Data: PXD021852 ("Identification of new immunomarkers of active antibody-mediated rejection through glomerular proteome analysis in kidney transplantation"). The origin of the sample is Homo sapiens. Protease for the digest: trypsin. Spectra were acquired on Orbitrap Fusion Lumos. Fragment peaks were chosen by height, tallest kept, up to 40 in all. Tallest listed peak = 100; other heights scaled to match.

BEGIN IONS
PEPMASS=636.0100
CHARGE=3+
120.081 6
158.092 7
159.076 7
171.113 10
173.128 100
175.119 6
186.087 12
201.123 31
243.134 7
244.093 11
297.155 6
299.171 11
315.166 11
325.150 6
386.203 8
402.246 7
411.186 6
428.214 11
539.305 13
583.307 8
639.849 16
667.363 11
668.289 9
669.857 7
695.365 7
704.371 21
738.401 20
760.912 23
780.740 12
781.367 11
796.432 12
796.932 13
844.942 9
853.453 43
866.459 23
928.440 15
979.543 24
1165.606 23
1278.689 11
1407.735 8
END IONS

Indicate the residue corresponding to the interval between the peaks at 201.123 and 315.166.
Gap of 114.043 observed, consistent with residue mass 114.043 for asparagine (N).

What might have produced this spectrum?
TVNALEIE[Carbamidomethyl]LQAQHNLR
Probability correct: 0.90

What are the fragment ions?
175.119 -> y1, 402.246 -> y3, 539.305 -> y4, 667.363 -> y5, 738.401 -> y6, 866.459 -> y7, 979.543 -> y8, 1165.606 -> y9, 583.307 -> y9^2, 1278.689 -> y10, 639.849 -> y10^2, 1407.735 -> y11, 704.371 -> y11^2, 760.912 -> y12^2, 796.432 -> y13^2, 853.453 -> y14^2, 201.123 -> b2, 315.166 -> b3, 386.203 -> b4, 158.092 -> y1-NH3, 695.365 -> y11-H2O^2, 844.942 -> y14-NH3^2, 297.155 -> b3-H2O, 173.128 -> a2, 186.087 -> internal-NA, 243.134 -> internal-LE, 299.171 -> internal-NAL, 428.214 -> internal-E[Carbamidomethyl]LQ, 796.932 -> y13^2+i

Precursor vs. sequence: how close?
From the calculated m/z, 636.0096, an error of +0.7 ppm follows.